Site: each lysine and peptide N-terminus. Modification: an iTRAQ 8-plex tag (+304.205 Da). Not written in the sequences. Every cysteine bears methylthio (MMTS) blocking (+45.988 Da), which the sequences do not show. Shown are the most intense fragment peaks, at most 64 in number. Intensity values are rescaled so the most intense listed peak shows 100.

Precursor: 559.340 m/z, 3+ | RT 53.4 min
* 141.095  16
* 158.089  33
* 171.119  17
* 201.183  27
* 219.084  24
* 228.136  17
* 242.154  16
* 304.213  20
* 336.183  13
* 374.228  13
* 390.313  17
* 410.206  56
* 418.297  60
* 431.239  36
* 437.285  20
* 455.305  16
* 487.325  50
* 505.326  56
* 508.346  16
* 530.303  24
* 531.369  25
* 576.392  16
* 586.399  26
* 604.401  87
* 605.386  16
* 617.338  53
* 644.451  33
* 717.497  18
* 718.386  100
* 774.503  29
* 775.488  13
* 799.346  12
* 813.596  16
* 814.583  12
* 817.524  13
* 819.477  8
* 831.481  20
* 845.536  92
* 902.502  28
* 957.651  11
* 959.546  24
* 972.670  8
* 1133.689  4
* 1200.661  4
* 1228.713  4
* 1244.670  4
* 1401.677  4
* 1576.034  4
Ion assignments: 431.239 -> y3; 530.303 -> y4; 617.338 -> y5; 718.386 -> y6; 831.481 -> y7; 902.502 -> y8; 418.297 -> b1; 505.326 -> b2; 604.401 -> b3; 774.503 -> b5; 845.536 -> b6; 487.325 -> b2-H2O; 576.392 -> a3; 228.136 -> internal-VQ
Assignment: LSVLGAITSVQQR
Posterior probability: 99%
Explained intensity: 54%
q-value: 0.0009
Organism: Homo sapiens
Neutral mass: 1674.998 Da
Stretches of unproven order: L4-G5, Q11-R13

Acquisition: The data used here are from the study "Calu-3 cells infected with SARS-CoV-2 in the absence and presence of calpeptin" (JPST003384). The sample was sourced from Homo sapiens. Protease used: trypsin. The mass spectrometer was TripleTOF 5600.